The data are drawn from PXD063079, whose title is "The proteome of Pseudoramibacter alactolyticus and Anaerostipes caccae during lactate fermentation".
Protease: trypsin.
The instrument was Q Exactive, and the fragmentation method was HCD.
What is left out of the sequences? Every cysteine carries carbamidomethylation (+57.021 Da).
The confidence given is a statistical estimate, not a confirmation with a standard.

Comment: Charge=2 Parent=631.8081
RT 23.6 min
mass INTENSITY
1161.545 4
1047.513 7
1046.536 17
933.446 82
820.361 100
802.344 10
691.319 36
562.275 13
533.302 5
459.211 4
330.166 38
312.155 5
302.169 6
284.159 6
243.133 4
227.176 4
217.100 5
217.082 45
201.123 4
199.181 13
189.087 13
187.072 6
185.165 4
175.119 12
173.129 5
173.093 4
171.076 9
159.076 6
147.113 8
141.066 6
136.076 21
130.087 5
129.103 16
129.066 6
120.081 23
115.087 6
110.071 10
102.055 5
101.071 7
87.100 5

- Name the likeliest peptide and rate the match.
  #1 TDIIEECNIR (confidence 0.99)

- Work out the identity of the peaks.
  102.055 [imm E]; 175.119 [y1]; 189.087 [a2]; 199.181 [int(II-CO)]; 217.082 [b2]; 227.176 [int(II)]; 243.133 [int(IE)]; 302.169 [a3]; 312.155 [b3-H2O]; 330.166 [b3]; 562.275 [y4]; 691.319 [y5]; 802.344 [y6-H2O]; 820.361 [y6]; 933.446 [y7]; 1046.536 [y8]